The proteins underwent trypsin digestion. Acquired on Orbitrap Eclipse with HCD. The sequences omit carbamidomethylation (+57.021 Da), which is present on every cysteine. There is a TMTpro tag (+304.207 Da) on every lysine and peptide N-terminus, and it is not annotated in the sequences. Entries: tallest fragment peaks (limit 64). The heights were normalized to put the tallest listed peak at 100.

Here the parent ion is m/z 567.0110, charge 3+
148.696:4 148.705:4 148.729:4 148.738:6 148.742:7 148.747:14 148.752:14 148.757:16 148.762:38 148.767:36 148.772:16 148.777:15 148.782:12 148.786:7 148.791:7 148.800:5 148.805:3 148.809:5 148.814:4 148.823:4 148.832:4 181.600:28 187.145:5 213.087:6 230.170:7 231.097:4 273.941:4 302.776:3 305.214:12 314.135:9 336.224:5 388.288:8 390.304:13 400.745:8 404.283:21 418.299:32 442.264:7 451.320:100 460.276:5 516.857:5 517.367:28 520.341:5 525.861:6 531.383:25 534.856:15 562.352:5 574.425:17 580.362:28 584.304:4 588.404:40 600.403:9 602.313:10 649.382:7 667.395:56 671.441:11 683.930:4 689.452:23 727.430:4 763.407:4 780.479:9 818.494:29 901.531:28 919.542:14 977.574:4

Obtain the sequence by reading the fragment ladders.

The 3+ precursor ion, m/z 567.0110, has neutral mass 1698.011 Da.

y ions in order from the C-terminus, measured from water plus a proton (19.018):
y1 451.320: +432.302 = K(+304.21)
y2 580.362: +129.042 = E
y3 667.395: +87.033 = S
y4 780.479: +113.084 = L/I
Last y ion to whole peptide (MH+): 918.54 = an unread stretch

b series, N-terminal end first, starting from the mass of a proton (1.007):
b1 404.283: +403.276 = V with the terminal +304.21
b2 517.367: +113.084 = L/I
b3 588.404: +71.037 = A
b4 689.452: +101.048 = T
b5 818.494: +129.042 = E
b6 919.542: +101.048 = T

With a calculated mass of 1698.006 Da, VLATETLSEK is the matched peptide. The mass differences alone cannot distinguish L from I.

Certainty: 0.99
Assigned peaks: y1 at 451.320, y3 at 667.395, b3 at 588.404, b5 at 818.494, y2 at 580.362, b6-H2O at 901.531, b2 at 517.367, b4 at 689.452, b1 at 404.283, b6 at 919.542, cleaved tag at 305.214, b4-H2O at 671.441, y4 at 780.479, y3-H2O at 649.382, internal TE-H2O at 213.087, y2-H2O at 562.352, internal TE at 231.097